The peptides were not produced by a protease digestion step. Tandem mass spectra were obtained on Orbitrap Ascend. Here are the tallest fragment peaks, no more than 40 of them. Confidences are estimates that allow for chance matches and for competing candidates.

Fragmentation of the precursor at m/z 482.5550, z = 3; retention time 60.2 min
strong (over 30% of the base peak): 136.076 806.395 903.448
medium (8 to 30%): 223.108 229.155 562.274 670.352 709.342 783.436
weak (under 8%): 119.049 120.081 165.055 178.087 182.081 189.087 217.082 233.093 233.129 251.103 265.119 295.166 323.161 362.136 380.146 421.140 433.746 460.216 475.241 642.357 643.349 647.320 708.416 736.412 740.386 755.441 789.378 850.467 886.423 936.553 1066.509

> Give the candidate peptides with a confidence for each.
YSEYPPFSHRY (prob. 99%)

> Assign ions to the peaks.
182.081 y1 +Y
475.241 y3 +HR
562.274 y4 +S
709.342 y5 +F
806.395 y6 +P
903.448 y7 +P
1066.509 y8 +Y
251.103 b2 +YS
380.146 b3 +E
886.423 y7-17
233.093 b2-18
362.136 b3-18
223.108 a2
189.087 SE-28 internal
217.082 SE internal
120.081 imm(F)
136.076 imm(Y)